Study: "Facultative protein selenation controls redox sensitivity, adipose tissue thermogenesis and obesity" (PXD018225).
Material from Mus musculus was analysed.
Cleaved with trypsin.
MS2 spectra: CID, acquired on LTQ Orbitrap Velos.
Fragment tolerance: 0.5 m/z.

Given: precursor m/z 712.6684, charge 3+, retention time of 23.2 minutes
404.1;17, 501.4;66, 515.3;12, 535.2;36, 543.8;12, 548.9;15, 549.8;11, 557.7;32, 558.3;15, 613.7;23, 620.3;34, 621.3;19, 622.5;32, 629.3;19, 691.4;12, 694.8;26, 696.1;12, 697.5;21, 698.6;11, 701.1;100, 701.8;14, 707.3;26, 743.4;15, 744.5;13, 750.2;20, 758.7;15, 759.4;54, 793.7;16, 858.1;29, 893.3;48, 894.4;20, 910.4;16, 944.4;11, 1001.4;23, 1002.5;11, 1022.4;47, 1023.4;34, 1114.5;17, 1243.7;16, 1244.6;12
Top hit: [TMT6plex]-ANDVNSNGIEWSSENDR, probability 0.99
PTMs: a TMT 6/10/11-plex tag on the N-terminus
Formula: C84[13C]4H135N26[15N]O35
Calculated monoisotopic mass: 2134.9718 Da
Intensity explained: 54%
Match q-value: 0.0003
Protein match: cGMP-inhibited 3',5'-cyclic phosphodiesterase 3B (Pde3b, Q61409)
Taxon: Mus musculus
Precursor neutral mass: 2134.983 Da
Fragment assignments: 404.1 (y3), 501.4 (b8++), 548.9 (b9-H2O++), 557.7 (b9++), 620.3 (y5), 622.5 (b10++), 629.3 (b4), 697.5 (y12++), 707.3 (y6), 743.4 (b5), 758.7 (b12++), 893.3 (y7), 894.4 (y7 isotope), 944.4 (b7), 1001.4 (b8), 1002.5 (b8 isotope), 1022.4 (y8), 1023.4 (y8 isotope), 1114.5 (b9), 1243.7 (b10), 1244.6 (b10 isotope)